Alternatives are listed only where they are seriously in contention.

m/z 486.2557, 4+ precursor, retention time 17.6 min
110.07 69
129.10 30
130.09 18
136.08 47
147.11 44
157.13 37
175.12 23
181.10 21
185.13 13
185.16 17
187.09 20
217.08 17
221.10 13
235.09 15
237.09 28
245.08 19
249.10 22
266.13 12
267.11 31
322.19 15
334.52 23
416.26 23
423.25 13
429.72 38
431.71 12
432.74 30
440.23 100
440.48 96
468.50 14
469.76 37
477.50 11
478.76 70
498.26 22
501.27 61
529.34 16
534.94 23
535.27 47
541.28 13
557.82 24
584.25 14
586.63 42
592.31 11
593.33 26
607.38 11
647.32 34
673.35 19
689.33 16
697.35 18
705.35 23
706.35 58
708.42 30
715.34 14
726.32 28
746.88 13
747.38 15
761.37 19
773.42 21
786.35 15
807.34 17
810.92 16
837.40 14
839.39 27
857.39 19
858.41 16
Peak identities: {"110.07": "imm(H)", "157.13": "a2", "175.12": "y1", "185.13": "b2", "322.19": "b3", "334.52": "y8 3+", "432.74": "y7 2+", "440.23": "y14 4+", "440.48": "y14 4+ M+1", "468.50": "y15 4+", "498.26": "y12 3+", "501.27": "y8 2+", "557.82": "y9 2+", "586.63": "y14 3+", "593.33": "y10 2+", "673.35": "y11 2+", "746.88": "y12 2+", "747.38": "y12 2+ M+1", "810.92": "y13 2+"}
Peptide: ALHQFC[Carbamidomethyl]ALHNQPPRPR
Match confidence: confident, 99%
Modified residues: carbamidomethylation on C6; Molecular formula: C85H132N30O21S; Calculated mass: 1940.9904 Da; Precursor error: +1.7 ppm; Bonds covered: 10 of 15; Protein: Ubiquitin-like modifier-activating enzyme 1 (Uba1, Q02053); Taxon: Mus musculus; Order taken from the database: N10-P15

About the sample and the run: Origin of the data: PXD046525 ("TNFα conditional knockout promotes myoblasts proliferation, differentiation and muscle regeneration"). Biological source: Mus musculus. Conditions of this sample: material: primary myoblasts; genotype: floxed control (Tnf flox); time: 2 days differentiation; extract: cytoplasmic protein fraction. enzyme=trypsin. Fragment spectra were generated by HCD and measured on Orbitrap Exploris 480.